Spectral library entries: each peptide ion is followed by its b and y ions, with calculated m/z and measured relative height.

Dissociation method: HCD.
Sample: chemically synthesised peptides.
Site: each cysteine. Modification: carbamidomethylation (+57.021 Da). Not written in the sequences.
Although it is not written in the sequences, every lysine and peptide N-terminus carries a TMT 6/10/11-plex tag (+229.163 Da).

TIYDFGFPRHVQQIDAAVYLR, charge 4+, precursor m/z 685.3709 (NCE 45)
1) 175.1190|46 y1
2) 288.2030|8 y2
3) 331.2179|37 b1
4) 444.3019|43 b2
5) 451.2664|17 y3
6) 550.3348|16 y4
7) 564.3016|2 b12+++
8) 607.3653|17 b3
9) 621.3719|18 y5
10) 663.8558|31 b9++
11) 692.4090|44 y6
12) 722.3922|100 b4
13) 732.3853|17 b10++
14) 781.9195|9 b11++
15) 807.4359|37 y7
16) 833.4628|4 y14++
17) 845.9488|6 b12++
18) 855.4548|1 b20+++
19) 869.4606|11 b5
20) 909.9781|2 b13++
21) 920.5200|10 y8
22) 926.4821|28 b6
23) 1048.5786|5 y9
24) 1073.5505|13 b7
25) 1170.6033|2 b8
26) 1176.6372|3 y10
27) 1275.7056|2 y11
28) 1326.7043|1 b9

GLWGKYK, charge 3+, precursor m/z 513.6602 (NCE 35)
1) 287.1917|64 b1
2) 376.2757|99 y1
3) 400.2757|76 b2
4) 477.3128|62 y4++
5) 500.8208|45 b5++
6) 539.3391|57 y2
7) 570.3525|100 y5++
8) 582.3525|31 b6++
9) 586.3550|44 b3
10) 626.8945|42 y6++
11) 643.3765|17 b4
12) 953.6184|29 y4

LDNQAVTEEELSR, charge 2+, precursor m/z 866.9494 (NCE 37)
1) 175.1190|26 y1
2) 262.1510|7 y2
3) 343.2543|100 b1
4) 375.2350|19 y3
5) 458.2812|51 b2
6) 504.2776|19 y4
7) 572.3242|13 b3
8) 633.3203|20 y5
9) 700.3827|29 b4
10) 762.3629|5 y6
11) 771.4199|37 b5
12) 863.4105|12 y7
13) 870.4882|25 b6
14) 962.4789|11 y8
15) 971.5359|7 b7
16) 1033.5160|17 y9
17) 1100.5785|10 b8
18) 1161.5746|12 y10
19) 1229.6211|9 b9
20) 1275.6176|42 y11
21) 1358.6637|12 b10
22) 1471.7478|2 b11
23) 1558.7798|9 b12

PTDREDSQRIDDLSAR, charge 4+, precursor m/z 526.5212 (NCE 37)
1) 175.1190|62 y1
2) 333.1881|38 y3
3) 350.2030|15 b4++
4) 428.2707|23 b2
5) 438.8915|8 b9+++
6) 446.2722|100 y4
7) 472.2378|77 b6++
8) 514.9285|46 b11+++
9) 520.9290|38 y13+++
10) 537.2885|8 y9++
11) 543.2976|54 b3
12) 553.2708|62 b12+++
13) 561.2991|62 y5
14) 580.8046|77 y10++
15) 638.3180|23 y11++
16) 643.6552|31 b15+++
17) 676.3260|31 y6
18) 702.8393|23 y12++
19) 789.4101|8 y7

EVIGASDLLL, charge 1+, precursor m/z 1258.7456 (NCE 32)
1) 359.2128|41 b1
2) 458.2812|66 b2
3) 571.3653|60 b3
4) 628.3867|38 b4
5) 699.4238|36 b5
6) 786.4559|16 b6
7) 901.4828|100 b7
8) 1014.5669|52 b8
9) 1127.6510|34 b9

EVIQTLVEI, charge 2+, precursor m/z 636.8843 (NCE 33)
1) 132.1019|6 y1
2) 261.1445|10 y2
3) 360.2129|7 y3
4) 458.2812|11 b2
5) 571.3653|37 b3
6) 699.4238|40 b4
7) 800.4716|100 b5
8) 913.5556|82 b6
9) 914.5557|27 y8
10) 1012.6240|37 b7
11) 1141.6666|6 b8

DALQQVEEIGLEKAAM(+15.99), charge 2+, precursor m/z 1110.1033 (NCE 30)
1) 345.1971|32 b1
2) 416.2343|21 b2
3) 529.3184|41 b3
4) 657.3769|41 b4
5) 665.3854|15 y4
6) 785.4355|39 b5
7) 794.4280|13 y5
8) 884.5039|42 b6
9) 907.5120|6 y6
10) 956.5432|63 b13++
11) 964.5335|39 y7
12) 992.0618|74 b14++
13) 1013.5465|35 b7
14) 1027.5803|100 b15++
15) 1077.6176|62 y8
16) 1142.5891|36 b8
17) 1206.6602|11 y9
18) 1255.6731|36 b9
19) 1312.6946|8 b10
20) 1335.7028|17 y10
21) 1425.7787|7 b11
22) 1434.7711|10 y11
23) 1554.8213|8 b12
24) 1562.8297|8 y12
25) 1690.8883|6 y13
26) 1803.9724|3 y14

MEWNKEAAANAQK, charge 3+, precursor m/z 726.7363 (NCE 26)
1) 376.2757|25 y1
2) 490.2533|25 b2
3) 504.3343|25 y2
4) 574.3204|25 b5++
5) 575.3714|25 y3
6) 638.8417|75 b6++
7) 674.3602|75 b7++
8) 689.4144|50 y4
9) 694.9167|25 y9++
10) 709.8788|100 b8++
11) 745.3973|75 b9++
12) 760.4515|50 y5
13) 802.4188|50 b10++
14) 831.4886|25 y6
15) 837.9373|50 b11++
16) 844.9778|50 y11++
17) 901.9666|25 b12++
18) 909.4991|50 y12++

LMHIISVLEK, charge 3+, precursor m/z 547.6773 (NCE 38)
1) 306.1805|81 b3++
2) 309.7048|1 y3++
3) 343.2543|8 b1
4) 362.7225|36 b4++
5) 376.2757|32 y1
6) 419.2645|10 b5++
7) 462.7805|17 b6++
8) 474.2948|41 b2
9) 505.3183|46 y2
10) 512.3148|1 b7++
11) 584.3686|3 y8++
12) 611.3537|100 b3
13) 618.4024|48 y3
14) 717.4708|13 y4
15) 724.4377|14 b4
16) 804.5028|41 y5
17) 837.5218|2 b5
18) 917.5869|13 y6
19) 924.5538|1 b6

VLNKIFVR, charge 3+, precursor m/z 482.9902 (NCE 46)
1) 175.1190|100 y1
2) 274.1874|9 y2
3) 329.2386|47 b1
4) 421.2558|15 y3
5) 442.3227|37 b2
6) 446.3025|2 y5++
7) 457.3154|89 b4++
8) 503.3240|3 y6++
9) 513.8574|19 b5++
10) 534.3398|9 y4
11) 556.3656|26 b3
12) 559.8660|7 y7++
13) 587.3916|4 b6++
14) 1005.6407|4 y6
15) 1118.7247|8 y7

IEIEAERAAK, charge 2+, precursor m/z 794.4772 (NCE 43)
1) 343.2543|49 b1
2) 376.2757|38 y1
3) 437.7690|11 y6++
4) 447.3128|24 y2
5) 472.2969|100 b2
6) 518.3500|32 y3
7) 535.8058|7 b7++
8) 558.8323|10 y8++
9) 585.3809|25 b3
10) 623.3536|2 y9++
11) 674.4510|17 y4
12) 714.4235|43 b4
13) 785.4606|21 b5
14) 803.4937|4 y5
15) 874.5308|18 y6
16) 914.5032|15 b6
17) 1003.5734|6 y7
18) 1070.6044|5 b7
19) 1116.6575|13 y8
20) 1212.6786|3 b9
21) 1245.7001|11 y9

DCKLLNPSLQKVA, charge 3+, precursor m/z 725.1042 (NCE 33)
1) 345.1971|15 b1
2) 431.7465|15 b3++
3) 486.3080|12 y7++
4) 488.2885|42 b4++
5) 505.2278|2 b2
6) 543.3295|1 y8++
7) 544.8306|47 b5++
8) 546.3813|16 y3
9) 601.8520|100 b6++
10) 650.3784|6 b7++
11) 656.4135|2 y10++
12) 674.4398|19 y4
13) 693.8944|21 b8++
14) 750.4365|8 b9++
15) 787.5239|14 y5
16) 814.4658|8 b10++
17) 835.0425|2 y11++
18) 862.4857|3 b3
19) 874.5559|9 y6
20) 915.0578|10 y12++
21) 971.6087|34 y7
22) 975.5698|5 b4
23) 1085.6516|12 y8
24) 1088.6538|4 b5
25) 1198.7357|3 y9
26) 1202.6968|10 b6
27) 1311.8197|1 y10

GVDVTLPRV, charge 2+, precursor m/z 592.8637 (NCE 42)
1) 274.1874|3 y2
2) 287.1917|20 b1
3) 371.2401|23 y3
4) 386.2601|13 b2
5) 484.3242|7 y4
6) 501.2870|100 b3
7) 534.3242|7 b8++
8) 585.3719|38 y5
9) 600.3555|42 b4
10) 684.4403|42 y6
11) 701.4031|58 b5
12) 799.4672|8 y7
13) 814.4872|17 b6
14) 898.5356|2 y8